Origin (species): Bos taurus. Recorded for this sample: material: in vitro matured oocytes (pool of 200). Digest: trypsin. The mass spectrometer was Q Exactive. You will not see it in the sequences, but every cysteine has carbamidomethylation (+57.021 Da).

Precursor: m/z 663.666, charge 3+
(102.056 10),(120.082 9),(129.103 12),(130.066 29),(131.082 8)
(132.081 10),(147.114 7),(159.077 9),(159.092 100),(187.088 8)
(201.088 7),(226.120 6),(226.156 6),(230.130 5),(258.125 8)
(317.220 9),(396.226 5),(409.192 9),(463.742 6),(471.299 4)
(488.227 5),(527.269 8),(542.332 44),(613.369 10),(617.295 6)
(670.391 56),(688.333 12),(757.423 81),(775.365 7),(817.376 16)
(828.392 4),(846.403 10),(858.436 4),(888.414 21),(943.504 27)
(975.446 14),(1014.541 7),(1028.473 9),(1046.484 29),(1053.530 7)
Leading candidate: GTPKDEFAEAWSGAPQGLK
P(correct): 99%
Runners-up: none close
Chemical formula: C89H133N23O29; Calculated mass: 1987.9640 Da; Matched intensity: 82%; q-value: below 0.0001; From protein: NACHT, LRR and PYD domains-containing protein 5 (NLRP5, Q647I9); Order not fixed by the main ion series: G1-T2, P3-F7, P15-Q16, G17-L18
Fragment ions: 159.092 = imm W, 757.423 = y8, 670.391 = y7, 542.332 = y5, 1046.484 = b10, 943.504 = y9, 975.446 = b9, 688.333 = internal PKDEFA, 129.103 = y1-H2O, 102.056 = imm E, 846.403 = b8, 613.369 = y6, 159.077 = b2, 120.082 = imm F, 317.220 = y3, 1028.473 = b10-H2O, 131.082 = a2, 258.125 = internal AW, 147.114 = y1, 201.088 = internal AE, 1014.541 = y10, 775.365 = b7, 226.156 = internal PK, 617.295 = internal PKDEF, 226.120 = internal PQ, 463.742 = y9-NH3++, 396.226 = internal PQGL, 488.227 = b9++, 230.130 = internal AW-CO, 828.392 = b8-H2O